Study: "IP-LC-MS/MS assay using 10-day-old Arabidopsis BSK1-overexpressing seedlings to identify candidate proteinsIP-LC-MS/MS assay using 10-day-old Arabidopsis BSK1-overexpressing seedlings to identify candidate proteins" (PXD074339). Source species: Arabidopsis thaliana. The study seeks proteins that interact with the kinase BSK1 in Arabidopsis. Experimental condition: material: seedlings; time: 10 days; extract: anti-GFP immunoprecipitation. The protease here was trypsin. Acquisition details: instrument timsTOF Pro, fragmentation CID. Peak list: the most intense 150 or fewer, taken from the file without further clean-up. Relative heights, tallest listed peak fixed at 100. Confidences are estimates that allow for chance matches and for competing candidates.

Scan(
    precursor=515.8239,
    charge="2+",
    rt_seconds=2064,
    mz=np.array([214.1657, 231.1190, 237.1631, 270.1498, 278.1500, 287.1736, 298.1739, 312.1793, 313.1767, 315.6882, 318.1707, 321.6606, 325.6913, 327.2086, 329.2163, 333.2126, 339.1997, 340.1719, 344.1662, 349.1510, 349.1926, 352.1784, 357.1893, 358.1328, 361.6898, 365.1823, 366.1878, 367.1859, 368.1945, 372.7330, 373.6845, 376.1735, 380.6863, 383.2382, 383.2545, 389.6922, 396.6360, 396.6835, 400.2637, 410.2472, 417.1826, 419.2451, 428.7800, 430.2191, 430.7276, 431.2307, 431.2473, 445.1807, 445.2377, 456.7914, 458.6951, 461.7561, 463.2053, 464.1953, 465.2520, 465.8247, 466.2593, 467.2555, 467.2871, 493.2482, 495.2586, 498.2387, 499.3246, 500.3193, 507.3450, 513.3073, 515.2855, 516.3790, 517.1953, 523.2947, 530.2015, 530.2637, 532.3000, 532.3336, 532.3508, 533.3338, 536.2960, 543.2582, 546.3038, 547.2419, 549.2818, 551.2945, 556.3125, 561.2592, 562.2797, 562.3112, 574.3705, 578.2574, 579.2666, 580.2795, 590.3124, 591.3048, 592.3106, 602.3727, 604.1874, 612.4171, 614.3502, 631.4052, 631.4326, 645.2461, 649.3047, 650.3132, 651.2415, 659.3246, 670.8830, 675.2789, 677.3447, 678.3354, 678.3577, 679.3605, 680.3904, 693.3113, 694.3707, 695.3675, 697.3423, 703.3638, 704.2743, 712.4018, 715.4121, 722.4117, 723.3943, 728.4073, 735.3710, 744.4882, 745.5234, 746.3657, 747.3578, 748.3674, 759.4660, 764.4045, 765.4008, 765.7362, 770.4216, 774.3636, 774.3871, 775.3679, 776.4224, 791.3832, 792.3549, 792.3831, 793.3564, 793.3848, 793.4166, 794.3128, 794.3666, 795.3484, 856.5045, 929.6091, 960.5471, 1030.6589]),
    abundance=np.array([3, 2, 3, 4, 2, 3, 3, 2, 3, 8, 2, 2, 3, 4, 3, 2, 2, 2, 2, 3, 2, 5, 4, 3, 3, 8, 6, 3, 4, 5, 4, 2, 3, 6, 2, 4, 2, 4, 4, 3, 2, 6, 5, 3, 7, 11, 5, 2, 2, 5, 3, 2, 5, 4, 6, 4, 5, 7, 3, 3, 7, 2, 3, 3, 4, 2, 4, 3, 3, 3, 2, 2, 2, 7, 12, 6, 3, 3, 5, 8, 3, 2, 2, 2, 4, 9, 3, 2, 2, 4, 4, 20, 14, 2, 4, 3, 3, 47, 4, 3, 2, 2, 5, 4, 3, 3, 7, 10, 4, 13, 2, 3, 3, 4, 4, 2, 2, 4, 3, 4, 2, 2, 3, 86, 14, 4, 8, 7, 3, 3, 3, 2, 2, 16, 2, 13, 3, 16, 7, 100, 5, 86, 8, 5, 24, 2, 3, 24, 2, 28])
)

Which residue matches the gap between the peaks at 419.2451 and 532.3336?
A residue mass of 113.0841, that of leucine or isoleucine (L/I), matches the observed gap of 113.0885.

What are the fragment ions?
- 419.2451: y3
- 532.3336: y4
- 631.4052: y5
- 744.4882: y6
- 929.6091: y7
- 287.1736: b2
- 400.2637: b3
- 499.3246: b4
- 612.4171: b5
- 428.7800: b7(2+)
- 456.7914: y7-NH3(2+)
- 270.1498: b2-NH3
- 383.2382: b3-NH3
- 1030.6589: precursor

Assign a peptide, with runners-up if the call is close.
1. TK(cam)LVIFPR	90%

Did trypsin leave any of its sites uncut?
No missed cleavages.

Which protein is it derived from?
Large ribosomal subunit protein eL13z (RPL13B, P41127), residues 120 to 127 (shared; other genes: 2).